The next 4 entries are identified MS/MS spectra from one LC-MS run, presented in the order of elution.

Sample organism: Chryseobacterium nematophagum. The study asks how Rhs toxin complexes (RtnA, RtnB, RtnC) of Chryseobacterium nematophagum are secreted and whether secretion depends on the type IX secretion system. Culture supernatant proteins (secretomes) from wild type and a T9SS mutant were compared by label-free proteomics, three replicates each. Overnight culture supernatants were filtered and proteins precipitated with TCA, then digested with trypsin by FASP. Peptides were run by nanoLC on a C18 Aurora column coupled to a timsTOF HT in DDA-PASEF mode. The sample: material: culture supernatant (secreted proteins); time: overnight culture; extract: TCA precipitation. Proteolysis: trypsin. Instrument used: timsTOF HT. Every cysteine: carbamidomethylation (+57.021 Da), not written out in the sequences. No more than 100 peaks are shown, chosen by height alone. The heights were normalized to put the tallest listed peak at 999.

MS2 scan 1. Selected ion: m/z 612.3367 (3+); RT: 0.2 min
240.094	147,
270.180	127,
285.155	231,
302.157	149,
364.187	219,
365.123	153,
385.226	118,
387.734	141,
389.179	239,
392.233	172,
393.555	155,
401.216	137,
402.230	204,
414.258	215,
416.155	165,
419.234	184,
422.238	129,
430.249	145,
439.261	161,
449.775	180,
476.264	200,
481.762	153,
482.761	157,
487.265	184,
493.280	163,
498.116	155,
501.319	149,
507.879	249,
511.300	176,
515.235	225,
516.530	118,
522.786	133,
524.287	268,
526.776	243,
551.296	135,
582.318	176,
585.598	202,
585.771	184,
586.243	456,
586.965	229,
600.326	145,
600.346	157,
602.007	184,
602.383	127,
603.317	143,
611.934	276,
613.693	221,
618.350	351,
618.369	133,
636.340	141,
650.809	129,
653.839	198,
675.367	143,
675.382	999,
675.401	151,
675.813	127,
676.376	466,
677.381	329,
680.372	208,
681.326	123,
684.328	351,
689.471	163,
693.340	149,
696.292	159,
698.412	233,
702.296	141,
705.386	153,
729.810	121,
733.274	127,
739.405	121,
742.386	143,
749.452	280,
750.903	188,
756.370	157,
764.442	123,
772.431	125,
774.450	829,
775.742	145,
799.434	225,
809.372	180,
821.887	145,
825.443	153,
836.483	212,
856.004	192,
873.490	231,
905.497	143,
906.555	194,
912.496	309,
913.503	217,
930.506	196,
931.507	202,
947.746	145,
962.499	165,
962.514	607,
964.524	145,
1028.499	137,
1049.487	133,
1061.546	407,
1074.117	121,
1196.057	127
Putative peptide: MKVAVVGSTGMVGQVMLK - probable, 90%
Elemental formula: C79H143N21O22S3
Share of listed intensity explained: 28%
Organism: Chryseobacterium nematophagum
Precursor neutral mass: 1833.988 Da
Matched peaks: 618.369 (y5), 675.382 (y6), 774.450 (y7), 387.734 (y7^2), 905.497 (y8), 962.514 (y9), 481.762 (y9^2), 653.839 (y13^2), 430.249 (b4), 772.431 (b8), 873.490 (b9), 930.506 (b10), 1061.546 (b11), 511.300 (b5-H2O), 912.496 (b10-H2O), 600.326 (b13-H2O^2), 270.180 (int VAV), 285.155 (int VGQ), 913.503 (b10-H2O iso1), 931.507 (b10 iso1)

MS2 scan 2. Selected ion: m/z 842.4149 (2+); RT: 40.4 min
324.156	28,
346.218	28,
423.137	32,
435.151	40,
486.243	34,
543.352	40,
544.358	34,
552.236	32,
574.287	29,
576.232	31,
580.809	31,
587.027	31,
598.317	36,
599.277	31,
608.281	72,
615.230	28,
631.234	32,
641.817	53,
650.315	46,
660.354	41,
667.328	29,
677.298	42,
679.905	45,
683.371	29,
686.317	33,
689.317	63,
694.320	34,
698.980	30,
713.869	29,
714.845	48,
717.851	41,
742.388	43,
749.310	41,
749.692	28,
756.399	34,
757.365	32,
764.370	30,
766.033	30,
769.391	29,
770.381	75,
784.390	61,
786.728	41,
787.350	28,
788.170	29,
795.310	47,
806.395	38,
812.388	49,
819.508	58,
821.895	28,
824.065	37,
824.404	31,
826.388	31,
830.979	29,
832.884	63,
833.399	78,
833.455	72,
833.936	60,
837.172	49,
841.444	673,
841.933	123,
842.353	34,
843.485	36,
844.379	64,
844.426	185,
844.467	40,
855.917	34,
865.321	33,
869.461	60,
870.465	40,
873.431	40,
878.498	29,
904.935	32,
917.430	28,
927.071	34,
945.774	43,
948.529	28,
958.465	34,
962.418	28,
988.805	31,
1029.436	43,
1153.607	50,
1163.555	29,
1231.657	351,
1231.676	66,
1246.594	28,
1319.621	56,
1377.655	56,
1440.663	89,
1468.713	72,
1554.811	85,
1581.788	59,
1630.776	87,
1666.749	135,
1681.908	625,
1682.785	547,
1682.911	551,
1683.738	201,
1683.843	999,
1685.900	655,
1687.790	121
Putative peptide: SYSDPDAEYIVTVPK - probable, 90%
Elemental formula: C76H114N16O27
Share of listed intensity explained: 8%
Precursor neutral mass: 1682.815 Da
Matched peaks: 543.352 (y5), 819.508 (y7), 948.529 (y8), 1231.657 (y11), 865.321 (b8), 1440.663 (b13), 435.151 (b4-H2O), 833.399 (p-H2O^2)

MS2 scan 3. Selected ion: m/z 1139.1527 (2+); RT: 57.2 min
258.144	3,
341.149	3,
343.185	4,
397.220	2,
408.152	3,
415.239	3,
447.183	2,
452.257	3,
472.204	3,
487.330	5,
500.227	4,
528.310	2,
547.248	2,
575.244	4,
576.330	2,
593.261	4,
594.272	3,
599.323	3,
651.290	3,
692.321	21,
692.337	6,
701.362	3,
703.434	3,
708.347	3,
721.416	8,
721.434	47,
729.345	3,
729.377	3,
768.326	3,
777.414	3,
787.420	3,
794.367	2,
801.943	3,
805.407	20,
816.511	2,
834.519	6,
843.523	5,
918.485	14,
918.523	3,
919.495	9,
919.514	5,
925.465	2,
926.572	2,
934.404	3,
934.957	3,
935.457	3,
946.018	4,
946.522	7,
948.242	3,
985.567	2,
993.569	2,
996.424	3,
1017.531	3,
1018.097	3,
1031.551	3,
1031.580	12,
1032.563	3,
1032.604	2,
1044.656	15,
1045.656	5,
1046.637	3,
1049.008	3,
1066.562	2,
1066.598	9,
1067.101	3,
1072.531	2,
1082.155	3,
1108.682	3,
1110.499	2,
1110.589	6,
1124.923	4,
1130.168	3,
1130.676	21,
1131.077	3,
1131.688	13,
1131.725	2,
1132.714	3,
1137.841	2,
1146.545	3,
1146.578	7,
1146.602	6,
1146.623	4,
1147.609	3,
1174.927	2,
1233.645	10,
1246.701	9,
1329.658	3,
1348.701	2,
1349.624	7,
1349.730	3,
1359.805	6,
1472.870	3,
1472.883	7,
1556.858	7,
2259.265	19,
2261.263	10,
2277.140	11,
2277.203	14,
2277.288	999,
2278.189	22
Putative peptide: DKGYEVLLLDSPIIPHVIQK - probable, 90%
Elemental formula: C106H173N25O30
Share of listed intensity explained: 78%
Organism: Chryseobacterium nematophagum
Precursor neutral mass: 2276.291 Da
Matched peaks: 487.330 (y4), 721.434 (y6), 834.519 (y7), 1044.656 (y9), 1246.701 (y11), 1359.805 (y12), 1472.883 (y13), 593.261 (b5), 692.321 (b6), 805.407 (b7), 918.485 (b8), 1031.580 (b9), 1146.602 (b10), 1233.645 (b11), 1556.858 (b14), 258.144 (y2-NH3), 447.183 (b4-NH3), 575.244 (b5-H2O), 993.569 (b18-NH3^2), 777.414 (a7), 2277.288 (p), 919.495 (b8 iso1), 1045.656 (y9 iso1), 1147.609 (b10 iso1)

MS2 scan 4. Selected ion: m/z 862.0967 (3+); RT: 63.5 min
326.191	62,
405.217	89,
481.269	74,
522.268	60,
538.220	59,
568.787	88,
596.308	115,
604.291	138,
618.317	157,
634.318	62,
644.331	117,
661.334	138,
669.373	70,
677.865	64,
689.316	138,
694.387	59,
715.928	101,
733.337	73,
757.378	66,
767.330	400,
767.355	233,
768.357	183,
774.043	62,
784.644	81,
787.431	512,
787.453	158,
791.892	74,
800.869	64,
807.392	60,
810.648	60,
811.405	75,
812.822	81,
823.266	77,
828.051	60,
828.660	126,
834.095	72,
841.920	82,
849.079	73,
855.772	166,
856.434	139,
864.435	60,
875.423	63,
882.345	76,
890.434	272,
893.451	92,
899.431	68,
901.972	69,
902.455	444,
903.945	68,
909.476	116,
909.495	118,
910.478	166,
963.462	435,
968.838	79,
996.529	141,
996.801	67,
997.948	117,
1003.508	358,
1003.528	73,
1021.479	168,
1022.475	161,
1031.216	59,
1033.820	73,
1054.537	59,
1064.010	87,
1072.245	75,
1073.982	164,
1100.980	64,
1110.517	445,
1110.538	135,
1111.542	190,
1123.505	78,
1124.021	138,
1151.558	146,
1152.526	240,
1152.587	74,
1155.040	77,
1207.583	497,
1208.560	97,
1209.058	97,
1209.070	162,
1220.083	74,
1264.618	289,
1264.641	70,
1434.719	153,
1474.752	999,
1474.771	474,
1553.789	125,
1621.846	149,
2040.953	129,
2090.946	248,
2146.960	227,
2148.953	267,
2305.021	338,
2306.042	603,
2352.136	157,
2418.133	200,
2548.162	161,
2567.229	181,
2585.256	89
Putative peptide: DGDKFGFPVFPLNFTDPATGNISK - probable, 90%
Elemental formula: C120H174N28O36
Share of listed intensity explained: 36%
Organism: Chryseobacterium nematophagum
Precursor neutral mass: 2583.268 Da
Matched peaks: 787.431 (y8), 902.455 (y9), 1003.508 (y10), 1264.618 (y12), 1474.752 (y14), 1621.846 (y15), 811.405 (y15^2), 909.476 (y17^2), 767.330 (b7), 963.462 (b9), 1110.517 (b10), 1207.583 (b11), 604.291 (b11^2), 1434.719 (b13), 841.920 (b15^2), 899.431 (b16^2), 890.434 (b16-H2O^2), 856.434 (p-NH3^3)